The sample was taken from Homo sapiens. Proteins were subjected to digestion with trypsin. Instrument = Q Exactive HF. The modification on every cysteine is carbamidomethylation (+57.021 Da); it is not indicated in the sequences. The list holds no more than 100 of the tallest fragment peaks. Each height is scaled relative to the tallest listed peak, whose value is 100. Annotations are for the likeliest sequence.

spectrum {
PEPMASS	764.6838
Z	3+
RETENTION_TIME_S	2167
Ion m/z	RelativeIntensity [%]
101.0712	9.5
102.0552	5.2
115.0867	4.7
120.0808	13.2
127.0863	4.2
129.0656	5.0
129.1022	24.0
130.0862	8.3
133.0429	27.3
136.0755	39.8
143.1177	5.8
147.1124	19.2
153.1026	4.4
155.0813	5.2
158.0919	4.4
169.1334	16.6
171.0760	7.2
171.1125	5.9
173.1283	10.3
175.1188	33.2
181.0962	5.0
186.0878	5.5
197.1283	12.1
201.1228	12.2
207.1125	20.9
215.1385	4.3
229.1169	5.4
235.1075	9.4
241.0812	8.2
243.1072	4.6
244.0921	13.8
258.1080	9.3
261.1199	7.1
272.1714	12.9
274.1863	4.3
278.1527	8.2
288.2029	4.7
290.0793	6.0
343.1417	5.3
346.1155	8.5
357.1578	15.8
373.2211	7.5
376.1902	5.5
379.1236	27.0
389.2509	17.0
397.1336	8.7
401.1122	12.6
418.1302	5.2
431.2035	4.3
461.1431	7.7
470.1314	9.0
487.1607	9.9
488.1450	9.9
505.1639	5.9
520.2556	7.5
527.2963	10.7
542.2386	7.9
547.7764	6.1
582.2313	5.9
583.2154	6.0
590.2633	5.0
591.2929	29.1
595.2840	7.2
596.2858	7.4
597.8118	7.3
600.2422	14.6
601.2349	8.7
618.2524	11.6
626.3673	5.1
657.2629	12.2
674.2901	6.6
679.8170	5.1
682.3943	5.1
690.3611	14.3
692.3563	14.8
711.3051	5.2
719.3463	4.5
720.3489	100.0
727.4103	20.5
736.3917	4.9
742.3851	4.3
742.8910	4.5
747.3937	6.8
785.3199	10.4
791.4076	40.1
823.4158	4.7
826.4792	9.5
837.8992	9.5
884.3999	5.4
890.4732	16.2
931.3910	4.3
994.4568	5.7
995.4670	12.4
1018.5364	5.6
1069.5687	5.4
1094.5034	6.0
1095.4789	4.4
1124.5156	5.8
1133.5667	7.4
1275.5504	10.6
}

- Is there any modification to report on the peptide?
  Yes. The peptide carries the following: oxidation on M17.

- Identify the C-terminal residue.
  R, arginine.

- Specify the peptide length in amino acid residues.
  It has 20 residues.

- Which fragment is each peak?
  175.1188 is y1 +R, 272.1714 is y2 +P, 373.2211 is y3 +T, 520.2556 is y4 +M(ox), 591.2929 is y5 +A, 690.3611 is y6 +V, 791.4076 is y7 +T, 890.4732 is y8 +V, 1018.5364 is y9 +Q, 1133.5667 is y10 +D, 837.8992 is y15++, 258.1080 is b2 +QE, 505.1639 is b4 +CS, 618.2524 is b5 +I, 158.0919 is y1-NH3, 527.2963 is y5-CH4SO, 727.4103 is y7-CH4SO, 826.4792 is y8-CH4SO, 1069.5687 is y10-CH4SO, 241.0812 is b2-NH3, 401.1122 is b3-NH3, 487.1607 is b4-H2O, 488.1450 is b4-NH3, 600.2422 is b5-H2O, 601.2349 is b5-NH3, 101.0712 is a1, 590.2633 is a5, 346.1155 is CGQ internal, 357.1578 is PVC internal, 461.1431 is CGQD internal, 542.2386 is PVCGQ internal, 657.2629 is PVCGQD internal, 102.0552 is Imm-E, 133.0429 is Imm-C(cam)

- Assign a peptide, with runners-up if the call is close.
  QECSIPVCGQDQVTVAM(ox)TPR
Confidence: 0.99

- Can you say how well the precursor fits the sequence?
  The error is -2.1 ppm, given a calculated m/z of 764.6854.

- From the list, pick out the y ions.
  y1, y2, y3, y4, y5, y6, y7, y8, y9, y10 and y15.